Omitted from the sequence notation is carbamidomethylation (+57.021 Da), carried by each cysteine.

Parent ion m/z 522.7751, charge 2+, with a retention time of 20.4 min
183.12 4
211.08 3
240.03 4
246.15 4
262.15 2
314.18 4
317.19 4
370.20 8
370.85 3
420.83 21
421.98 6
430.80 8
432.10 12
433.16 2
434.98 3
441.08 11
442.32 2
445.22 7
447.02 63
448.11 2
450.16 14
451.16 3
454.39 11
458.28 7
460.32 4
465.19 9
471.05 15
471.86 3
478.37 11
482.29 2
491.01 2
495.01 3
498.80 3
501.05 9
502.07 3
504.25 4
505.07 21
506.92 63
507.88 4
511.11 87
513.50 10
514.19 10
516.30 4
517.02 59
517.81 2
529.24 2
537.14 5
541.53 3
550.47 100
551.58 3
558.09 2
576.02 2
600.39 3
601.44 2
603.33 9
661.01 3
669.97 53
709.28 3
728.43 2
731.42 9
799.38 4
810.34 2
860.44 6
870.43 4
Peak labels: y2+ +AR = 246.15, y3+ +A = 317.19, y4+ +Q = 445.22, y5+ +A = 516.30, y6+ +S = 603.33, y7+ +Q = 731.42, y8+ +E = 860.44, b3+ +ALE = 314.18, b5+ +QS = 529.24, b6+ +A = 600.39, b7+ +Q = 728.43, b8+ +A = 799.38, b9+ +A = 870.43, y9-H2O++ = 478.37, b5-H2O+ = 511.11
Ranked matches:
  ALEQSAQAAR 0.99
Chemical formula: C42H73N15O16
Calculated monoisotopic mass: 1043.5360 Da
Error: -0.3 ppm
Share of listed intensity explained: 21%
Termini: one end was not made by the enzyme

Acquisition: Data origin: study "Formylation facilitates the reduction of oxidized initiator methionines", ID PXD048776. In terms of species, the sample is from Escherichia coli. Sample conditions: method: C18 nanoLC, Orbitrap Fusion Lumos, positive mode, DDA CID. Digestion of the proteins employed trypsin. Spectra were acquired by CID fragmentation. MS2 resolution: low (0.5 m/z tolerance).